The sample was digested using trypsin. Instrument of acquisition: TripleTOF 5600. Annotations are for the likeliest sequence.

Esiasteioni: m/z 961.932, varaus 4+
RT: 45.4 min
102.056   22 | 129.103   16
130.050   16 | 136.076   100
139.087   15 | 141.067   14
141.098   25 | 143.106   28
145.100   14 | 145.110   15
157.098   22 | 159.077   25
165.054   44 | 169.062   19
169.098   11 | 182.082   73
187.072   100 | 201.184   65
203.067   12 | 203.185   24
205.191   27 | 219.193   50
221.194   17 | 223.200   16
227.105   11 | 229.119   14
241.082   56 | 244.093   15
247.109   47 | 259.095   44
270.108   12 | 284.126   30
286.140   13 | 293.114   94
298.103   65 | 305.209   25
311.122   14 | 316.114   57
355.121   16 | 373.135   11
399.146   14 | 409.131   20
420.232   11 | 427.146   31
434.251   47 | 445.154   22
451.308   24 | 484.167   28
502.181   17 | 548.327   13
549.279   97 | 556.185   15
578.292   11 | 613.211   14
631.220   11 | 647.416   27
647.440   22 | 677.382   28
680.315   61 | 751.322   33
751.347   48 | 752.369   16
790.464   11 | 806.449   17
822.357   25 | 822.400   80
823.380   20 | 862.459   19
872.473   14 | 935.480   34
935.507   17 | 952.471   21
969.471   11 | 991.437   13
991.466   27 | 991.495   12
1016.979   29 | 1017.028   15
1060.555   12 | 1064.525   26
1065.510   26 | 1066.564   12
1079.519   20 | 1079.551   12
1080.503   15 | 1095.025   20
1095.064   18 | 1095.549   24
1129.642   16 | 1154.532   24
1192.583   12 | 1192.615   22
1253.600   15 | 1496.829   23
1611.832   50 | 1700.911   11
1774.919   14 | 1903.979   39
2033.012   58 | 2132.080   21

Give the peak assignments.
136.076 = immonium Y | 549.279 = b2 | 293.114 = y2-H2O | 822.400 = b5 | 182.082 = y1 | 298.103 = int. EGE-H2O | 680.315 = b3 | 2033.012 = b12 | 316.114 = int. EGE | 1611.832 = b9 | 751.347 = b4 | 434.251 = b1 | 1903.979 = b11 | 935.480 = b6 | 677.382 = int. EK[+304.2054]D | 1064.525 = b7 | 1496.829 = b8 | 445.154 = int. EGEE | 102.056 = immonium E | 2132.080 = b13 | 952.471 = b11++ | 1095.064 = b14++ | 244.093 = int. GEG | 311.122 = y2 | 1774.919 = b10 | 286.140 = int. EVG | 790.464 = int. LEK[+304.2054]D | 373.135 = int. EGEG

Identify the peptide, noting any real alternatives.
[+304.2054]-EDMAALEK[+304.2054]DYEEVGVDSVEGEGEEEGEEY (almost certain)

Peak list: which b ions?
b1, b2, b3, b4, b5, b6, b7, b8, b9, b10, b11, b12, b13 and b14.

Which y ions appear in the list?
y1 and y2.

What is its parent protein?
Tubulin alpha chain (TUBA1B, A0ABI7ZID7), residues 428 to 456.

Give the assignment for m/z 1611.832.
At m/z 1611.832: b9, corresponding to the first 9 residues (EDMAALEKD), charge 1+.